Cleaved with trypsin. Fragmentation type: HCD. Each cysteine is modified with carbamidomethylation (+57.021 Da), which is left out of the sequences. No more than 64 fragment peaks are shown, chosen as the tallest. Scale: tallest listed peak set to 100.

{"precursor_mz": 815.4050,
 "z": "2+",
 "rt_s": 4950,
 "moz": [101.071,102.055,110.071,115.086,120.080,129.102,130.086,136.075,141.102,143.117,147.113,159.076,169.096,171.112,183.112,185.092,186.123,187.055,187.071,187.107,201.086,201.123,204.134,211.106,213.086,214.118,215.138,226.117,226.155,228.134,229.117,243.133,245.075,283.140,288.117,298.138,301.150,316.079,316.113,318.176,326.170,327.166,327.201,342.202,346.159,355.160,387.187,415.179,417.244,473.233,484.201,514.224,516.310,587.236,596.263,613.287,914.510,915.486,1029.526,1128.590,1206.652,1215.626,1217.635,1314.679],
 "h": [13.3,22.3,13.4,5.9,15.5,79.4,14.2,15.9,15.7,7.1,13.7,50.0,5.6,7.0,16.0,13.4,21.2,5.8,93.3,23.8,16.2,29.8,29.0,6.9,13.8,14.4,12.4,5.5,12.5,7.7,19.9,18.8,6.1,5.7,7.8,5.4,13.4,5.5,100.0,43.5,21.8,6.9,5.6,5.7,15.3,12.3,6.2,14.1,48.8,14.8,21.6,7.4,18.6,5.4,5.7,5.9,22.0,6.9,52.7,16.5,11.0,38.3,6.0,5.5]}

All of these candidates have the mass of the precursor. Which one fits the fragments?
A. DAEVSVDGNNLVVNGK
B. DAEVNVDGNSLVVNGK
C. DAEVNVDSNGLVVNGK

A, namely DAEVSVDGNNLVVNGK.

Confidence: almost certain
Peaks accounted for:
y1 +K	147.113
y2 +G	204.134
y3 +N	318.176
y4 +V	417.244
y5 +V	516.310
y9	914.510
y10 +D	1029.526
y11 +V	1128.590
y12 +S	1215.626
y13 +V	1314.679
b2 +DA	187.071
b3 +E	316.113
b4 +V	415.179
y1-H2O	129.102
y1-NH3	130.086
y2-H2O	186.123
y2-NH3	187.107
y3-NH3	301.150
b5-H2O	484.201
a2	159.076
a3	288.117
a4	387.187
internal AE	201.086
internal EV-CO	201.123
internal EV-H2O	211.106
internal VN	214.118
internal NL	228.134
internal EV	229.117
internal NLV	327.201
immonium E	102.055